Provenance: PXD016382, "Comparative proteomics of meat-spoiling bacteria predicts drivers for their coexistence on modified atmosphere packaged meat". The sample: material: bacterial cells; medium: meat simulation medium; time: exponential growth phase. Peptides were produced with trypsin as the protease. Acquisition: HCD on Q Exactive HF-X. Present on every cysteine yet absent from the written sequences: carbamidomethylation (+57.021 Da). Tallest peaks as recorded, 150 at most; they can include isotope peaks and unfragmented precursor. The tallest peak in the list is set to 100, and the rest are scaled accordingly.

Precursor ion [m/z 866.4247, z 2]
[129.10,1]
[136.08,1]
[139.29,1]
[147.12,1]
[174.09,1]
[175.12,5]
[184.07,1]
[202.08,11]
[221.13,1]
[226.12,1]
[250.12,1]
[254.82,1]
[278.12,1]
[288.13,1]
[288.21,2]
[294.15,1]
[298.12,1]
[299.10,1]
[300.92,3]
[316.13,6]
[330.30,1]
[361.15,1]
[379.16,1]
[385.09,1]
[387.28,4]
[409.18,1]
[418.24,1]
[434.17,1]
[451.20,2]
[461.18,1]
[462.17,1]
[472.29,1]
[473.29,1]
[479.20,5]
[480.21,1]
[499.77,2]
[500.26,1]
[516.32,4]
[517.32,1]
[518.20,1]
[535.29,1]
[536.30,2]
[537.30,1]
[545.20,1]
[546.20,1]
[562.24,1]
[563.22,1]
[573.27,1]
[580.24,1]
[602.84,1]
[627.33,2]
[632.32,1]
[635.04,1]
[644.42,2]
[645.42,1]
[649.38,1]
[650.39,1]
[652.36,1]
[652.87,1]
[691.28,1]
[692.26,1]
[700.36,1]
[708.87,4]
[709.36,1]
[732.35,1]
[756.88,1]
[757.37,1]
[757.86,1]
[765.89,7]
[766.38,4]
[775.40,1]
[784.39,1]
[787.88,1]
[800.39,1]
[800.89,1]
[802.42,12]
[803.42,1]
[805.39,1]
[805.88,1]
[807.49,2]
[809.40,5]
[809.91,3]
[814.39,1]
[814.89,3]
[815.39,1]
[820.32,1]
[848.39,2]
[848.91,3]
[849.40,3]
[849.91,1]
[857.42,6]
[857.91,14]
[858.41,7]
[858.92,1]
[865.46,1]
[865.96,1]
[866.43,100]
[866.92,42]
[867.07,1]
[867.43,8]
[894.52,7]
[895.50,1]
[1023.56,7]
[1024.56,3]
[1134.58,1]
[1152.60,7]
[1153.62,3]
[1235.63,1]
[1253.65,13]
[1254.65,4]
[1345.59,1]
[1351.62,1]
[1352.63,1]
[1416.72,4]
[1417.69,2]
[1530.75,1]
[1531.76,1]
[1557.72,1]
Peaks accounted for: 175.12 -> y1+ | 288.21 -> y2+ | 387.28 -> y3+ | 516.32 -> y4+ | 644.42 -> y5+ | 807.49 -> y6+ | 894.52 -> y7+ | 1023.56 -> y8+ | 1152.60 -> y9+ | 1253.65 -> y10+ | 627.33 -> y10++ | 1416.72 -> y11+ | 708.87 -> y11++ | 1530.75 -> y12+ | 765.89 -> y12++ | 809.40 -> y13++ | 202.08 -> b2+ | 316.13 -> b3+ | 479.20 -> b4+ | 580.24 -> b5+ | 1557.72 -> b13+ | 1235.63 -> y10-H2O+ | 756.88 -> y12-H2O++ | 757.37 -> y12-NH3++ | 800.39 -> y13-H2O++ | 800.89 -> y13-NH3++ | 184.07 -> b2-H2O+ | 298.12 -> b3-H2O+ | 299.10 -> b3-NH3+ | 461.18 -> b4-H2O+ | 462.17 -> b4-NH3+ | 563.22 -> b5-NH3+ | 691.28 -> b6-H2O+ | 692.26 -> b6-NH3+ | 820.32 -> b7-H2O+ | 174.09 -> a2+ | 288.13 -> a3+ | 451.20 -> a4+ | 857.42 -> precursor-H2O++ | 857.91 -> precursor-NH3++ | 866.43 -> precursor++ | 250.12 -> int NY-CO | 278.12 -> int NY | 361.15 -> int NYT-H2O | 379.16 -> int NYT | 136.08 -> immonium Y | 517.32 -> y4+ isotope | 645.42 -> y5+ isotope | 709.36 -> y11++ isotope | 766.38 -> y12++ isotope | 809.91 -> y13++ isotope | 858.41 -> precursor-NH3++ isotope | 858.92 -> precursor-NH3++ 2nd isotope | 866.92 -> precursor++ isotope | 867.43 -> precursor++ 2nd isotope | 1024.56 -> y8+ isotope | 1153.62 -> y9+ isotope | 1254.65 -> y10+ isotope | 1531.76 -> y12+ isotope
Hits: {"NSNYTEESYKEVIR": "99%"}
Mods: none
Molecular formula: C74H114N20O28
Precursor mass error: +13.7 ppm
Share of listed intensity explained: 82%
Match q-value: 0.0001
Source protein: Foldase protein PrsA (prsA, A0AAW9K647)
Protein positions: 95-108